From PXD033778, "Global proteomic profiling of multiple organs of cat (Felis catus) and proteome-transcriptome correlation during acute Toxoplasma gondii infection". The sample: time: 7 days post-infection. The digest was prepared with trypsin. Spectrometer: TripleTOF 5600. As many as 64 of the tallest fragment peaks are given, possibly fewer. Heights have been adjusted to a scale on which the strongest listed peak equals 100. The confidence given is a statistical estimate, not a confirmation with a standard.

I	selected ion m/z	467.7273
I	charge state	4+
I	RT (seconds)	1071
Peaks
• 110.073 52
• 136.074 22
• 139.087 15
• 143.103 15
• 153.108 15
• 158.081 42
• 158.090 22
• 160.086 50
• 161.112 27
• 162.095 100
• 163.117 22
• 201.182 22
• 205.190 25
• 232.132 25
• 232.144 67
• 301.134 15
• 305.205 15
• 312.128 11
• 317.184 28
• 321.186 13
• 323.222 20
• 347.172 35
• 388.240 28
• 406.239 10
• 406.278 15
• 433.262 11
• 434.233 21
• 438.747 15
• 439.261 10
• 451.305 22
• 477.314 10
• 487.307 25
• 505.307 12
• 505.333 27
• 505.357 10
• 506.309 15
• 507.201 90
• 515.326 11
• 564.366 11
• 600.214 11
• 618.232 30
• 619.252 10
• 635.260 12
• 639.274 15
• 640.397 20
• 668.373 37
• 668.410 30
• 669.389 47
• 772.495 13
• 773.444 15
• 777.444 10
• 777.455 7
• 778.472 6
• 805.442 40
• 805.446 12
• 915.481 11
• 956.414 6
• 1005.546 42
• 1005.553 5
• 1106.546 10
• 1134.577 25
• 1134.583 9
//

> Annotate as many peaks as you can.
y4 507.201
y2 232.144
imm. H 110.073
b6 1005.546
y3 347.172
y5-NH3 618.232
b3 668.410
b2 505.333
b7 1134.577
imm. Y 136.074
y1-NH3 158.090
a3 640.397
b5 2+ 438.747
y5 635.260
b4 805.446
a4 777.455

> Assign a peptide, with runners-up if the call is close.
(+304.21)-TVYHAEEVQC(+57.02)DGR [almost certain, 99%]

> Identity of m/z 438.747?
Peak m/z 438.747 -> b5 2+: the first 5 residues (TVYHA), charge 2+.